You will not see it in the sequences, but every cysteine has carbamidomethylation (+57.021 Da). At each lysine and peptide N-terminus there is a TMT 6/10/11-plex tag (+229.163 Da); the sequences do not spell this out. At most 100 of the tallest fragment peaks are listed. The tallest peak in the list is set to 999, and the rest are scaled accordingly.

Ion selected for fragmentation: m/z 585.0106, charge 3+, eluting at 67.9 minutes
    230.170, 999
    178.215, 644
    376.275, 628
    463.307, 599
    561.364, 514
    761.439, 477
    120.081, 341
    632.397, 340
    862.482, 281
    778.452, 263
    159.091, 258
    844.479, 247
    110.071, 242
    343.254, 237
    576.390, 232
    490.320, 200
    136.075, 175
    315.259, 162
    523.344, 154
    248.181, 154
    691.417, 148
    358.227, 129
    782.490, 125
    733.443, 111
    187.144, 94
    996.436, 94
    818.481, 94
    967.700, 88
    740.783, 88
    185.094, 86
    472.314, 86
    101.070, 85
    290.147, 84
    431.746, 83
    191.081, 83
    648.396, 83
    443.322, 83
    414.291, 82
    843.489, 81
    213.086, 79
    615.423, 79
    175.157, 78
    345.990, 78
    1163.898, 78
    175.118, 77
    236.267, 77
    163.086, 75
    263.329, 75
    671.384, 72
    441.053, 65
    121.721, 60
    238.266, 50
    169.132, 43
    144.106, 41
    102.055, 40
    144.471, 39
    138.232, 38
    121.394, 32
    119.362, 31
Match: IFAAETLSDLSK (99%)
Formula: C74[13C]8H135N15[15N]2O24
Calculated mass: 1752.0075 Da
Explained intensity: 59%
Backbone bonds with an ion: 11 of 11
Organism: Mus musculus
Observed mass: 1752.010 Da
Order taken from the database: none
Marked peaks:
* 102.055 = imm(E)
* 120.081 = imm(F)
* 230.170 = intact tag
* 290.147 = int FAA
* 315.259 = a1
* 343.254 = b1
* 376.275 = y1
* 463.307 = y2
* 472.314 = b2-H2O
* 490.320 = b2
* 561.364 = b3
* 576.390 = y3
* 632.397 = b4
* 691.417 = y4
* 733.443 = a5
* 761.439 = b5
* 778.452 = y5
* 844.479 = b6-H2O
* 862.482 = b6

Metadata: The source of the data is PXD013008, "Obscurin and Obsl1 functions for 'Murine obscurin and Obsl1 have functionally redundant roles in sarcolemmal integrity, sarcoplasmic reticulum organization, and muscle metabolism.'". Sample from Mus musculus. Digestion protease: trypsin. The instrument was LTQ Orbitrap Elite, and the fragmentation method was HCD.